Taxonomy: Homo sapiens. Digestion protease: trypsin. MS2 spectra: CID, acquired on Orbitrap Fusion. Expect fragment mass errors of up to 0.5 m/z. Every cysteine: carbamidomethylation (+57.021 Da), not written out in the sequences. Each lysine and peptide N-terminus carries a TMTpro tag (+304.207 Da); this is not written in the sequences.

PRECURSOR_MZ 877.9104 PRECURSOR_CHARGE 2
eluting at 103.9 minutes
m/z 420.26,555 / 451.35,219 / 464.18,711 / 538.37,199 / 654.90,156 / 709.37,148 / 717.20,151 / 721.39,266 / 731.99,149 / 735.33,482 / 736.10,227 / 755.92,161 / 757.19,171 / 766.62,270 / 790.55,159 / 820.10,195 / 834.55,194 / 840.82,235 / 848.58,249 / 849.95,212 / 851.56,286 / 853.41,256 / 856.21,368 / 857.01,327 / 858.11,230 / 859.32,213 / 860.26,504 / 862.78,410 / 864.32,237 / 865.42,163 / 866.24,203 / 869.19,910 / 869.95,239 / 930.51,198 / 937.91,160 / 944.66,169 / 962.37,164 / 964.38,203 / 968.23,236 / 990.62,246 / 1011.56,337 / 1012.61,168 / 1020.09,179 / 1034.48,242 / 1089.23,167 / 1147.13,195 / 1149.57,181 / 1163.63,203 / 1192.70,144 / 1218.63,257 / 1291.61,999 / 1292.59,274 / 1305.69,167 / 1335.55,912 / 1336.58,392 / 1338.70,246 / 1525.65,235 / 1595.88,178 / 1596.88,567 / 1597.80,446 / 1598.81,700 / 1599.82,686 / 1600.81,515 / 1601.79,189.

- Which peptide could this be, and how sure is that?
  DWGQNEAADAMSR, 98%

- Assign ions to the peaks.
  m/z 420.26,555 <b1> / 451.35,219 <?> / 464.18,711 <y4> / 538.37,199 <?> / 654.90,156 <?> / 709.37,148 <?> / 717.20,151 <?> / 721.39,266 <y7> / 731.99,149 <?> / 735.33,482 <?> / 736.10,227 <?> / 755.92,161 <?> / 757.19,171 <?> / 766.62,270 <?> / 790.55,159 <?> / 820.10,195 <?> / 834.55,194 <?> / 840.82,235 <?> / 848.58,249 <?> / 849.95,212 <?> / 851.56,286 <?> / 853.41,256 <?> / 856.21,368 <?> / 857.01,327 <?> / 858.11,230 <?> / 859.32,213 <?> / 860.26,504 <?> / 862.78,410 <?> / 864.32,237 <?> / 865.42,163 <?> / 866.24,203 <?> / 869.19,910 <parent-H2O++> / 869.95,239 <?> / 930.51,198 <?> / 937.91,160 <?> / 944.66,169 <?> / 962.37,164 <?> / 964.38,203 <y9> / 968.23,236 <?> / 990.62,246 <?> / 1011.56,337 <?> / 1012.61,168 <?> / 1020.09,179 <?> / 1034.48,242 <b6> / 1089.23,167 <?> / 1147.13,195 <?> / 1149.57,181 <y11> / 1163.63,203 <?> / 1192.70,144 <?> / 1218.63,257 <?> / 1291.61,999 <b9> / 1292.59,274 <b9 isotope> / 1305.69,167 <?> / 1335.55,912 <y12> / 1336.58,392 <y12 isotope> / 1338.70,246 <?> / 1525.65,235 <?> / 1595.88,178 <?> / 1596.88,567 <?> / 1597.80,446 <?> / 1598.81,700 <?> / 1599.82,686 <?> / 1600.81,515 <?> / 1601.79,189 <?>.

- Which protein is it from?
  DNA-directed RNA polymerase III subunit RPC1 (POLR3A, O14802), residues 670 to 682.

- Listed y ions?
  y4, y7, y9, y11 and y12.

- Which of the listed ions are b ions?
  b1, b6 and b9.